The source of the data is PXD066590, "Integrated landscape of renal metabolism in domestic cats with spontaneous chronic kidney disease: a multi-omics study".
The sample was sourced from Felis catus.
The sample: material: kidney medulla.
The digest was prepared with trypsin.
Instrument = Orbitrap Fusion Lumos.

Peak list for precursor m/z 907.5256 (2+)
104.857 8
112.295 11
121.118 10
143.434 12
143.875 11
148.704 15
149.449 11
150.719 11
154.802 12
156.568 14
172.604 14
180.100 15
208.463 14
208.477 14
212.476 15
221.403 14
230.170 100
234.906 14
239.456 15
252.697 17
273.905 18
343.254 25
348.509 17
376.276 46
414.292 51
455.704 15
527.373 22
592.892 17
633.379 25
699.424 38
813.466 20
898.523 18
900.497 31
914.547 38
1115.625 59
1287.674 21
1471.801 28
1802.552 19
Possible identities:
#1 [TMT6plex]-LALGDNSPALQEK[TMT6plex] (0.99)
Mods: a TMT 6/10/11-plex tag on the N-terminus and a TMT 6/10/11-plex tag on K13
Elemental formula: C74[13C]8H138N18[15N]2O25
Calculated monoisotopic mass: 1813.0351 Da
Precursor error: +0.8 ppm
Intensity explained: 61%
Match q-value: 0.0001
Taxon: Felis catus
Measured neutral mass: 1813.037 Da
Order taken from the database: G4-D5, P8-L10, Q11-E12
Peak identities: 230.170 (tag ion); 343.254 (b1+); 376.276 (y1+); 414.292 (b2+); 527.373 (b3+); 633.379 (y3+); 699.424 (b5+); 813.466 (b6+); 898.523 (parent-H2O++); 900.497 (b7+); 914.547 (y6+); 1115.625 (y8+); 1287.674 (y10+); 1471.801 (y12+)